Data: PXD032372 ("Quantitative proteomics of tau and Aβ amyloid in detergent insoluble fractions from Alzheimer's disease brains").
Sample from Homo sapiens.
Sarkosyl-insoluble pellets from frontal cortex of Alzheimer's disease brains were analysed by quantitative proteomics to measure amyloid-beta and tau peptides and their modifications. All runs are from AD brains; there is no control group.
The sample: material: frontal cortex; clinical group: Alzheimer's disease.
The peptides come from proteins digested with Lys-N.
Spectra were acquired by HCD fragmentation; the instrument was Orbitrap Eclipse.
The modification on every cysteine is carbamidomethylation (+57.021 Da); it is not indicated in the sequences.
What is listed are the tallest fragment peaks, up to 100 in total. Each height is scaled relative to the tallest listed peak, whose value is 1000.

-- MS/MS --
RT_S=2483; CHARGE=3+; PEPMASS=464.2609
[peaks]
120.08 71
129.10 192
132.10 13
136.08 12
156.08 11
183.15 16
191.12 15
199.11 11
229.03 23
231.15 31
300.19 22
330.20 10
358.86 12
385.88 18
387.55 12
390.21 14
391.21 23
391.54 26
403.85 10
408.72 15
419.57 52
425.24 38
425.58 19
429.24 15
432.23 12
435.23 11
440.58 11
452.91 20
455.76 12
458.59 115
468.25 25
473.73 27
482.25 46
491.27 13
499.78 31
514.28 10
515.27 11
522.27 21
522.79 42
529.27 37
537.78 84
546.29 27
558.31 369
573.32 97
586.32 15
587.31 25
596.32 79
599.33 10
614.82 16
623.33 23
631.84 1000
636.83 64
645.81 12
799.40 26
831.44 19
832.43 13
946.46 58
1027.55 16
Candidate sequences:
#1 KFAGRNFRNPLA: 90%
Monoisotopic mass: 1389.7630 Da | Precursor error: -1.5 ppm | Share of listed intensity explained: 59% | Bond coverage: 5 of 11 | Source protein: Alpha-enolase (ENO1, P06733) | Residues: 422-433 | Species: Homo sapiens | Measured neutral mass: 1389.761 Da | Order taken from the database: G4-R5, N6-N9, P10-A12
Annotation: 300.19 -> y3; 831.44 -> y7; 522.79 -> y9++; 558.31 -> y10++; 631.84 -> y11++; 546.29 -> b9++; 1027.55 -> y9-NH3; 514.28 -> y9-NH3++; 623.33 -> y11-NH3++; 537.78 -> b9-NH3++; 458.59 -> parent-NH3+++; 432.23 -> internal FAGR; 515.27 -> internal FRNP; 120.08 -> imm(F)